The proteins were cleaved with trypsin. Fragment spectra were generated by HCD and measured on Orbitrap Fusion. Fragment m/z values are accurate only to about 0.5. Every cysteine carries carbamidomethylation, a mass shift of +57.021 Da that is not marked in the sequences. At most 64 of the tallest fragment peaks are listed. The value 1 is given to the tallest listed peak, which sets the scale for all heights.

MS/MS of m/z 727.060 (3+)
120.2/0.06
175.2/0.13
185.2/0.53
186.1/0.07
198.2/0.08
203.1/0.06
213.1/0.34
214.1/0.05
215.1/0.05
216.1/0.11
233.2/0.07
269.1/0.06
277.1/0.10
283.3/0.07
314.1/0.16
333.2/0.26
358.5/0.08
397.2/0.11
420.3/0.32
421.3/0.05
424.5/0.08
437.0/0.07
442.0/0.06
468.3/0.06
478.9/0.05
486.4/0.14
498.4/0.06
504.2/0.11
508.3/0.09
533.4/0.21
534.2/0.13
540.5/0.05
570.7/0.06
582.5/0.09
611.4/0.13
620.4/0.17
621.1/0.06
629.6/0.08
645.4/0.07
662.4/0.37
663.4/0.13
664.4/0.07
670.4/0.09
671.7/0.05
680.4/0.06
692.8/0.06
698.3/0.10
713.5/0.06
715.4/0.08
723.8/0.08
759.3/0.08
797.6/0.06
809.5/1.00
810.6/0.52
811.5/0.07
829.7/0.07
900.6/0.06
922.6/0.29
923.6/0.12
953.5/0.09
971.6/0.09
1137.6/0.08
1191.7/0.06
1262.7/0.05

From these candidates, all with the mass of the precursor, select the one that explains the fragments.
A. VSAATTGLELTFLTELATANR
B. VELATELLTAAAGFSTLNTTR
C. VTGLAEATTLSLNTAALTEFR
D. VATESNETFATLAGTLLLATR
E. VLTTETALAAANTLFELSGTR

VLTTETALAAANTLFELSGTR, listed as E. b and y ions that find a matching peak: 3 for A, 4 for B, 5 for C, 1 for D and 14 for E.

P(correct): 0.99
Matched peaks:
y1: 175.2
y3: 333.2
y4: 420.3
y5: 533.4
y6: 662.4
y7: 809.5
y8: 922.6
y10: 1137.6
b2: 213.1
b3: 314.1
b6: 645.4
b9: 900.6
b10: 971.6
b10++: 486.4
b13++: 629.6
y11-NH3: 1191.7
y12-NH3: 1262.7
b7-H2O: 698.3
b10-H2O: 953.5
b13-H2O++: 620.4
a2: 185.2
imm F: 120.2
y4 iso1: 421.3
y6 iso1: 663.4
y7 iso1: 810.6
y8 iso1: 923.6